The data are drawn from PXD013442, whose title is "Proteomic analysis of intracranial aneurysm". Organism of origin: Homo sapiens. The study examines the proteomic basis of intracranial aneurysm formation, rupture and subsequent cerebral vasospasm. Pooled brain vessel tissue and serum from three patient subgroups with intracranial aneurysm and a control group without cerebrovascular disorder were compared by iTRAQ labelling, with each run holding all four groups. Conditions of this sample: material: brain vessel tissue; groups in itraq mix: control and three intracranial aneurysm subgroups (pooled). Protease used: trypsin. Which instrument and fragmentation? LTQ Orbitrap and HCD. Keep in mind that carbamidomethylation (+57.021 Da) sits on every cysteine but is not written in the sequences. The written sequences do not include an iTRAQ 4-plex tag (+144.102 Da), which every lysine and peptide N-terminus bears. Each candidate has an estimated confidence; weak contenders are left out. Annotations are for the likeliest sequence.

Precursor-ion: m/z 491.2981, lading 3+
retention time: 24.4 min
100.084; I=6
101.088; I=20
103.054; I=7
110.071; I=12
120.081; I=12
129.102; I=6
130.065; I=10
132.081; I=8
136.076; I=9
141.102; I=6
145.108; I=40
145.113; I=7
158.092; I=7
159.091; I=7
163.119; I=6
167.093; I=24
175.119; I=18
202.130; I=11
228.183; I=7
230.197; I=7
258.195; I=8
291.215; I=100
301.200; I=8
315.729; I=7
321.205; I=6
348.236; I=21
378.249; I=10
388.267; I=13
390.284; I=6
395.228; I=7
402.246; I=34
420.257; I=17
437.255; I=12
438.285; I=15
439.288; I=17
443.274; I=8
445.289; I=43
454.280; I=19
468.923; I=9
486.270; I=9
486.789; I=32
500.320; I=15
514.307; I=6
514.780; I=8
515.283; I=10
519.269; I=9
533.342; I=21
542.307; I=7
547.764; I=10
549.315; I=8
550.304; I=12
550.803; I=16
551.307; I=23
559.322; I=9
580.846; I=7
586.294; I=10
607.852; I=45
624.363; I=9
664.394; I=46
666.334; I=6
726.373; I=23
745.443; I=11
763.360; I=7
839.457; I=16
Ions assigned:
* 291.215 = y1
* 348.236 = y2
* 445.289 = y3
* 301.200 = y4²⁺
* 745.443 = y6
* 437.255 = y7²⁺
* 486.789 = y8²⁺
* 551.307 = y9²⁺
* 607.852 = y10²⁺
* 258.195 = b1
* 500.320 = b3
* 514.307 = b8²⁺
* 542.307 = y9-H2O²⁺
* 230.197 = a1
* 145.108 = tag ion
Matches:
1. LLEVQGSRPGK [confident, 99%]
Monoisotopic mass: 1470.8762 Da
Precursor error: -2.5 ppm
Explained intensity: 39%
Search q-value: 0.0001
Protein's organism: Homo sapiens
Residues whose order the peaks leave open: G6-S7